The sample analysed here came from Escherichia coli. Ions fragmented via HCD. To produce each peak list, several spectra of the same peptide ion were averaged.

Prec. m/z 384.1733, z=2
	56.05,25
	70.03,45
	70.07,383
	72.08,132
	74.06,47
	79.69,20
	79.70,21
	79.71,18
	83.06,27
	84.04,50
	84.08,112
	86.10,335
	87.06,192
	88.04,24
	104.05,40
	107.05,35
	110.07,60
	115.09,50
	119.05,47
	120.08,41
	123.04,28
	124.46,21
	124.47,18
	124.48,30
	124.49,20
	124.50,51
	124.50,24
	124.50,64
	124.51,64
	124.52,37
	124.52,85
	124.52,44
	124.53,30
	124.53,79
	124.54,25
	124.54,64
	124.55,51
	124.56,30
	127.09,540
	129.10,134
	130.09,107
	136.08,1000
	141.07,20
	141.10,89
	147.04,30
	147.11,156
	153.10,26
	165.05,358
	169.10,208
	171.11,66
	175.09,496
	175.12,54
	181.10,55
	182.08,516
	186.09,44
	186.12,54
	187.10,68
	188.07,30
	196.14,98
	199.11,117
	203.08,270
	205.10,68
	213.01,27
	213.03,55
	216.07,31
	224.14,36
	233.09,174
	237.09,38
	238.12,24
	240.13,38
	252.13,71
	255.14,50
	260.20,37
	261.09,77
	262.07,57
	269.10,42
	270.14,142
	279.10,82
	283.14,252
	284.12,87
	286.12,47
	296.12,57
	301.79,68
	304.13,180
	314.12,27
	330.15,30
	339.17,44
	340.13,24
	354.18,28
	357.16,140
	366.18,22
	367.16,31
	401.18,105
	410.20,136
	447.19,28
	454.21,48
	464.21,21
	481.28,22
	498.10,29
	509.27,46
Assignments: y(1) = 182.08, y(2) = 296.12, y(3) = 367.16, y(4) = 464.21, b(2) = 203.08, b(3) = 304.13, b(4) = 401.18, y(2)-17 = 279.10, y(4)-17 = 447.19, b(3)-18 = 286.12, b(5)-18 = 454.21, a(2) = 175.09, internal-TPA-18 = 252.13, internal-TPA = 270.14, internal-PAN = 283.14, internal-MTP = 330.15, P immonium = 70.07, T immonium = 74.06, N immonium = 87.06, M immonium = 104.05, Y immonium = 136.08
Rank 1: AMTPANY
Confidence: secure, 99%
Molecular formula: C33H50N8O11S
Monoisotopic mass: 766.3320 Da
Bond coverage: 5 of 6
Source protein: Adenylosuccinate lyase (purB, P0AB89)